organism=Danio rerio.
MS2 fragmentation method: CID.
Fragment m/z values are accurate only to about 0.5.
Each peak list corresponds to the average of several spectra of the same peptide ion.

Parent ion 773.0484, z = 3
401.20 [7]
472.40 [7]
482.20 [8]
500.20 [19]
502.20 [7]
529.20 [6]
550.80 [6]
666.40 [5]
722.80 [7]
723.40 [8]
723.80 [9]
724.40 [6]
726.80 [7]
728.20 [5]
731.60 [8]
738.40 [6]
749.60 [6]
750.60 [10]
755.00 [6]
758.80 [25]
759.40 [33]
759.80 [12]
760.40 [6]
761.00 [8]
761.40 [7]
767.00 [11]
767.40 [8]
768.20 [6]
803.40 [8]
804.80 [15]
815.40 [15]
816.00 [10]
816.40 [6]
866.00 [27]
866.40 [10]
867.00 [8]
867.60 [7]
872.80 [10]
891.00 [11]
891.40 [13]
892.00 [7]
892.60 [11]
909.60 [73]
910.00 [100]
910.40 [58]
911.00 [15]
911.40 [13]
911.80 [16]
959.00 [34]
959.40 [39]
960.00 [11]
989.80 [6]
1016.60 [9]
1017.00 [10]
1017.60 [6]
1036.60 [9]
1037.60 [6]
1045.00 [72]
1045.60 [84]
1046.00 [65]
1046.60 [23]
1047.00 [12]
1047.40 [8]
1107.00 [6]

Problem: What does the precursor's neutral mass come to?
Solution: First m/z − 1.00728, then × 3: 2316.123 Da.

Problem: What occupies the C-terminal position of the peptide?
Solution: Arginine (R)

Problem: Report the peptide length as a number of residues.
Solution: Length: 21 residues.

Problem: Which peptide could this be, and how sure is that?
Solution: DLGDVSTLADSSVIEHLFENR
Confidence: 0.99

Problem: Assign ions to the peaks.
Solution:
482.20	b5-18
500.20	b5
723.80	y12(2+)
758.80	y13(2+)
815.40	y6
866.00	y15(2+)
909.60	y16(2+)
959.40	y17(2+)
1017.00	y18(2+)
1045.00	y19(2+)

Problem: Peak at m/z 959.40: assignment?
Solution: m/z 959.40 is identified as y17(2+), representing the last 17 residues (VSTLADSSVIEHLFENR), charge 2+.

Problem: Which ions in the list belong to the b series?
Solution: b5.

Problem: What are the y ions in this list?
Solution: y6, y12, y13, y15, y16, y17, y18 and y19.